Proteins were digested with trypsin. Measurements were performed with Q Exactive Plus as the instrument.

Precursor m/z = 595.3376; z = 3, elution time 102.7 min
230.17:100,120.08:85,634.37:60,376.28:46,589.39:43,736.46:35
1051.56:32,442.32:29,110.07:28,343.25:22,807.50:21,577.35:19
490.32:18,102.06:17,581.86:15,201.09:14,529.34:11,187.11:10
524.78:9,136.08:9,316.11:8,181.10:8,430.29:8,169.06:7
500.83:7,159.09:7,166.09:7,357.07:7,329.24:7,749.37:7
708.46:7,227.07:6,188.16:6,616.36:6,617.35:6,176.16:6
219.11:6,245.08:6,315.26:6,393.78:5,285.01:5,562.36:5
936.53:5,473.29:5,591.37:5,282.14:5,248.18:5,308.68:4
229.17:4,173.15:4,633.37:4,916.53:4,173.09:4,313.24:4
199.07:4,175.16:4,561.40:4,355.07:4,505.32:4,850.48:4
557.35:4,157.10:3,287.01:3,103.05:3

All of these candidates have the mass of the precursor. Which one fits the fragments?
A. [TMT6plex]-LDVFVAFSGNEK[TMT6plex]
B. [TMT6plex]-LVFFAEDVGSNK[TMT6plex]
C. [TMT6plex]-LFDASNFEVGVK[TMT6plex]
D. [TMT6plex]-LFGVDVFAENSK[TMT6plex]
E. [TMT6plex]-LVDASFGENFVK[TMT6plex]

B, which is [TMT6plex]-LVFFAEDVGSNK[TMT6plex]. Matched fragment ions of the b and y series: 4 for A, 10 for B, 3 for C, 4 for D and 5 for E.

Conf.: very strong, 99%
Peak annotations:
102.06: imm(E)
120.08: imm(F)
157.10: VG internal
173.09: AE-CO internal
201.09: AE internal
219.11: FA internal
227.07: ED-H2O internal
230.17: cleaved tag
245.08: ED internal
308.68: y4-H2O++
315.26: a1+
316.11: AED internal
343.25: b1+
376.28: y1+
442.32: b2+
473.29: y2-NH3+
490.32: y2+
561.40: a3+
577.35: y3+
589.39: b3+
616.36: y4-H2O+
617.35: y4-NH3+
634.37: y4+
708.46: a4+
736.46: b4+
807.50: b5+
1051.56: b7+